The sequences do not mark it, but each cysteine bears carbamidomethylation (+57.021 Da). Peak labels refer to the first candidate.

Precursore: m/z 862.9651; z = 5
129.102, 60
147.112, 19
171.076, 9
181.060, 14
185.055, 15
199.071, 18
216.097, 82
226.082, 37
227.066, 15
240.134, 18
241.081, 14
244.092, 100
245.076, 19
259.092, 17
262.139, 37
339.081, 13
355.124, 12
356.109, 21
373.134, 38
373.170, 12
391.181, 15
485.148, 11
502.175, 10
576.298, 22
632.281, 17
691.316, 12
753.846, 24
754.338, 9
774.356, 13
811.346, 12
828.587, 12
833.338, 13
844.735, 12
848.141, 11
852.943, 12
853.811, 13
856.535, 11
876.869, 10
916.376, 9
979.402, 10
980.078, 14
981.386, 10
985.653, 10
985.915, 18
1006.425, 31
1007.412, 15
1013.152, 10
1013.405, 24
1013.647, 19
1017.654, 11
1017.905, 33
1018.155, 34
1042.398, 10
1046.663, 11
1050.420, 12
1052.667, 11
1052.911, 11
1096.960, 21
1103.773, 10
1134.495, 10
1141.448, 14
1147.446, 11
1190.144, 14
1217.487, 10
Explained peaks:
  244.092 b2+
  216.097 a2+
  129.102 y1-H2O+
  373.134 b3+
  262.139 y2+
  226.082 b2-H2O+
  1006.425 y9+
  753.846 y13++
  576.298 y5+
  356.109 b3-NH3+
  245.076 internal ED
  147.112 y1+
  259.092 internal EE
  632.281 y11++
  391.181 y3+
  227.066 b2-NH3+
  241.081 internal EE-H2O
  774.356 y21+++
  691.316 y6+
  355.124 b3-H2O+
  373.170 y3-H2O+
  485.148 b4-NH3+
  502.175 b4+
Possible sequences:
1. NEEEDQKEDEEDQNEEKGEAGKEDKDEKGEEDGKEDK, highly likely
Precursor error: +0.7 ppm
From protein: High mobility group nucleosome-binding domain-containing protein 5 (HMGN5, P82970)
Protein's organism: Homo sapiens
Neutral mass: 4309.789 Da
Order taken from the database: N1-E2, D5-E16, K17-D24, K25-D26, E27-K28, G29-E31, G33-K34

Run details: The sample was prepared from Homo sapiens. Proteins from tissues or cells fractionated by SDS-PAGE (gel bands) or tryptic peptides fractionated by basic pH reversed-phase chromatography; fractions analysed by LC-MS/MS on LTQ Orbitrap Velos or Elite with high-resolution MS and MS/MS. Recorded for this sample: clinical group: histologically normal; time: adult; material: CD8+ T cells; extract: basic reversed-phase peptide fractionation; method: basic reversed-phase fractionation, LTQ Orbitrap Elite; fraction: 08. Cleavage enzyme: trypsin. Fragmentation used: HCD.